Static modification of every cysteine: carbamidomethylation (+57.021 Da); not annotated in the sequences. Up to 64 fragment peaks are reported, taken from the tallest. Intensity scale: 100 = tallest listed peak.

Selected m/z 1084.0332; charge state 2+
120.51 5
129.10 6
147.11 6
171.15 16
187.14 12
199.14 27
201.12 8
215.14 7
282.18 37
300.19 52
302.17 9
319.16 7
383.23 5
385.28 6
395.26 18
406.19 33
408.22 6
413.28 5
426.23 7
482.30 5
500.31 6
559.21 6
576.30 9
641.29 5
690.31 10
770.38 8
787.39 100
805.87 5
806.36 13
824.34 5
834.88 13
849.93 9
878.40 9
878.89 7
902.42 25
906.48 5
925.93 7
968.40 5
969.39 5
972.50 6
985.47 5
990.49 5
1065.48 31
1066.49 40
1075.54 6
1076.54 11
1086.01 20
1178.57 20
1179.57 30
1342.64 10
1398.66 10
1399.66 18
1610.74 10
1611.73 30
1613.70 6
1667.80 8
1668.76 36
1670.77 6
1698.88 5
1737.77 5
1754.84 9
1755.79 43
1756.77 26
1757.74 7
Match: VVTISGPDGYIYDPNGISGDK
Probability: 0.99
Other contenders: none
Mods: none | Elemental formula: C96H147N23O34 | Share of listed intensity explained: 55% | Protein: Glutamate dehydrogenase (DWX27_17515, A0A3E4KQC1) | Species: Bacteroides intestinalis
Ion assignments:
120.51 5 ?
129.10 6 y1-H2O
147.11 6 y1
171.15 16 a2
187.14 12 TI-CO internal
199.14 27 b2
201.12 8 VT internal
215.14 7 TI internal
282.18 37 b3-H2O
300.19 52 b3
302.17 9 ?
319.16 7 y3
383.23 5 ?
385.28 6 a4
395.26 18 b4-H2O
406.19 33 y4
408.22 6 ?
413.28 5 b4
426.23 7 ?
482.30 5 b5-H2O
500.31 6 b5
559.21 6 ?
576.30 9 y6
641.29 5 ?
690.31 10 ?
770.38 8 ?
787.39 100 y8
805.87 5 y15++
806.36 13 ?
824.34 5 ?
834.88 13 ?
849.93 9 ?
878.40 9 ?
878.89 7 ?
902.42 25 y9
906.48 5 ?
925.93 7 y18-NH3++
968.40 5 ?
969.39 5 ?
972.50 6 ?
985.47 5 ?
990.49 5 ?
1065.48 31 y10
1066.49 40 y10 iso1
1075.54 6 ?
1076.54 11 ?
1086.01 20 ?
1178.57 20 y11
1179.57 30 ?
1342.64 10 ?
1398.66 10 y13
1399.66 18 ?
1610.74 10 y15
1611.73 30 ?
1613.70 6 ?
1667.80 8 ?
1668.76 36 ?
1670.77 6 ?
1698.88 5 ?
1737.77 5 y17-NH3
1754.84 9 ?
1755.79 43 ?
1756.77 26 ?
1757.74 7 ?

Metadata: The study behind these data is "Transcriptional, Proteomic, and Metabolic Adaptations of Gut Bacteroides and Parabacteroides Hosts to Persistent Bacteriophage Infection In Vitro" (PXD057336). The protein sample was treated with trypsin for digestion. Tandem mass spectra were obtained on Orbitrap Exploris 480 by means of HCD fragmentation.